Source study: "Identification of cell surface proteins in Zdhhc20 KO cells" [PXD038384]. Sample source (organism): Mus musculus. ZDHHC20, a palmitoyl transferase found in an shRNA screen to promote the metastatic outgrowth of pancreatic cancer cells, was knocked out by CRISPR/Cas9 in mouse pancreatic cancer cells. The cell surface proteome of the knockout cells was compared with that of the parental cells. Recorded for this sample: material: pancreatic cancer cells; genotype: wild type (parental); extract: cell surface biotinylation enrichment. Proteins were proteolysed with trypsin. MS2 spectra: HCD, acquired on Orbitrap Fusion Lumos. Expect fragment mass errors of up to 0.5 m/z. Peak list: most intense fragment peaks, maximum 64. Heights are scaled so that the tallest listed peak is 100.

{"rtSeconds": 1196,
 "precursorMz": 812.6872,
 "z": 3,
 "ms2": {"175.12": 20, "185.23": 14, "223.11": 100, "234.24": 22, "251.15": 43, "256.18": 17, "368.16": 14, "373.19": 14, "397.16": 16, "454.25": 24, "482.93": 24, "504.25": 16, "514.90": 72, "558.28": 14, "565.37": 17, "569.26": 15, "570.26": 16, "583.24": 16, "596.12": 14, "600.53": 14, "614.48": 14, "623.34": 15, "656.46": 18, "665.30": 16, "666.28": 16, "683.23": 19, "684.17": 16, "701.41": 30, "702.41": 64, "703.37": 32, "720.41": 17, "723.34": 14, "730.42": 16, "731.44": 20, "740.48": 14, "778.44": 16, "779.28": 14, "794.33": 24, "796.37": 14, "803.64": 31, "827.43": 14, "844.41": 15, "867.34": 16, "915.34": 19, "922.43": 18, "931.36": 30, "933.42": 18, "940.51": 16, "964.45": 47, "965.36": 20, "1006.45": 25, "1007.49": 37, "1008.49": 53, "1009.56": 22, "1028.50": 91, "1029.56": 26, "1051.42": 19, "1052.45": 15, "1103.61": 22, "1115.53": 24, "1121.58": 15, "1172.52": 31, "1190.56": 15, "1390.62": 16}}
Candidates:
  SYIGSNHSSLGSMSPSNM[Oxidation]EGYSK (confidence 99%)
Modifications: oxidation on M18 | Molecular formula: C100H154N28O39S2 | Theoretical neutral mass: 2435.0369 Da | Error: +1.2 ppm | Cleavages seen: 16 of 22 | From protein: Coxsackievirus and adenovirus receptor homolog (Cxadr, P97792) | Position in protein: 293-315 | Taxon: Mus musculus | Precursor neutral mass: 2435.040 Da
Assignments: a2+ (223.11), y2+ (234.24), b2+ (251.15), y3+ (397.16), y4+ (454.25), y9++ (514.90), y10++ (558.28), y5+ (583.24), b12++ (596.12), y6+ (730.42), a7+ (731.44), y7-NH3+ (827.43), y7+ (844.41), y8+ (931.36), b9+ (933.42), y18++ (964.45), y19++ (1008.49), y9+ (1028.50), b11+ (1103.61), y10+ (1115.53), b12+ (1190.56), y13+ (1390.62)